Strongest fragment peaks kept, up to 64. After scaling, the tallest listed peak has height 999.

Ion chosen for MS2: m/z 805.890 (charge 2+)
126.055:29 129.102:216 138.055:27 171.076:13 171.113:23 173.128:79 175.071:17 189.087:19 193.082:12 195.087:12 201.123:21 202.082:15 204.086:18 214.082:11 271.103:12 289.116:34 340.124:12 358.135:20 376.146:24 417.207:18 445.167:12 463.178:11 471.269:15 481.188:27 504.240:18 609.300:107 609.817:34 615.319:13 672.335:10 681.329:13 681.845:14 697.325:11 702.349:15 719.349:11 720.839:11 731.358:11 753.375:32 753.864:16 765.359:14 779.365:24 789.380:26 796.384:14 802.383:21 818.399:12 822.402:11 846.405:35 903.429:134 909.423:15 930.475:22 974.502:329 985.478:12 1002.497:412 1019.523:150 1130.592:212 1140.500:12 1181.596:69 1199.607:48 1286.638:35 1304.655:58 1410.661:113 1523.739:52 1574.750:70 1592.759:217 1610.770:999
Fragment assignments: [(193.082, "y2 +SS"), (481.188, "y6"), (765.359, "y9 +GVK"), (822.402, "y10 +G"), (909.423, "y11 +S"), (1140.500, "y14 +GSS"), (1410.661, "y17 +GGR"), (1523.739, "y18 +I"), (201.123, "b2 +SI"), (471.269, "b5 +GGR"), (615.319, "b7 +GS"), (702.349, "b8 +S"), (789.380, "b9 +S"), (846.405, "b10 +G"), (903.429, "b11 +G"), (1002.497, "b12 +V"), (1130.592, "b13 +K"), (1304.655, "b15 +SS"), (681.329, "b16^2 +G"), (753.375, "b18^2 +GS"), (175.071, "y2-H2O"), (289.116, "y4-H2O"), (376.146, "y5-H2O"), (463.178, "y6-H2O"), (697.325, "y17-NH3^2"), (753.864, "y18-NH3^2"), (985.478, "b12-NH3"), (1199.607, "b14-H2O"), (1286.638, "b15-H2O"), (672.335, "b16-H2O^2"), (173.128, "a2"), (974.502, "a12"), (1610.770, "p"), (202.082, "SGG internal")]
Likeliest peptide: SIGGRGSSSGGVKSSGGSS [0.99]
Source protein: Keratin, type II cytoskeletal 1 (KRT1, P04264); Location: 612-630; Residues whose order the peaks leave open: G3-R5, G6-S7

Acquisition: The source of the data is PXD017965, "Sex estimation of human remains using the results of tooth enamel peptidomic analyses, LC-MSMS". The sample comes from Homo sapiens. The peptides were not produced by a protease digestion step. Instrument = Q Exactive.